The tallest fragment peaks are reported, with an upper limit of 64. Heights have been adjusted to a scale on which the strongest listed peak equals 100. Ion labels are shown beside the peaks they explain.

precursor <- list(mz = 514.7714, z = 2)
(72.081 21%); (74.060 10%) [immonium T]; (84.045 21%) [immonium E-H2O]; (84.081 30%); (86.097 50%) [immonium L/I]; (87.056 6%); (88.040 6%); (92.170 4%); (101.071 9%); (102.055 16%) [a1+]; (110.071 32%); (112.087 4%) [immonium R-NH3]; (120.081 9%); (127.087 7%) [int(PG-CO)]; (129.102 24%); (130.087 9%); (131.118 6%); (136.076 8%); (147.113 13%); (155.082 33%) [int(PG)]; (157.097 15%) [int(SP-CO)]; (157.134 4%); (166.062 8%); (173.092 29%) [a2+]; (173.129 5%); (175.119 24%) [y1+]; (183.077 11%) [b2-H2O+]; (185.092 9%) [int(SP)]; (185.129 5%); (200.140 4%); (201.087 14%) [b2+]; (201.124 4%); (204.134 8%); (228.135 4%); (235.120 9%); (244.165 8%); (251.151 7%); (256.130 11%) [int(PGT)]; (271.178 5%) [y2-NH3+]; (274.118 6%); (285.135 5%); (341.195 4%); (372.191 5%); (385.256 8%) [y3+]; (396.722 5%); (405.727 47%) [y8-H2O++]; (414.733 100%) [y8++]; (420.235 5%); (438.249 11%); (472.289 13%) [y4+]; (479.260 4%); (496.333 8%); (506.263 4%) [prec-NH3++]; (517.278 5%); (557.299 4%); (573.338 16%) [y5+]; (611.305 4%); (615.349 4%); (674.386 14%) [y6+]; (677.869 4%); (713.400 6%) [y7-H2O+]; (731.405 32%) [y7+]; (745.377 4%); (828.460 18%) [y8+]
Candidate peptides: {"EAPGTTSPLR": "firm, 99%"}
Formula: C43H73N13O16
Calculated mass: 1027.5298 Da
Mass error: -1.5 ppm
Share of listed intensity explained: 62%
Bond coverage: 7 of 9
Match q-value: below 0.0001
From protein: RasGAP-activating-like protein 1 (Rasal1, Q9Z268)
Position in protein: 188-197
Measured neutral mass: 1027.528 Da
Order taken from the database: E1-A2, P8-L9

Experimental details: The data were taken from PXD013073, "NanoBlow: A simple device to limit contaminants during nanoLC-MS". Organism: Mus musculus. Recorded for this sample: material: brain tryptic digest; dose: 100 ng peptide injected. Peptides were produced with trypsin as the protease. Setup: Q Exactive, HCD.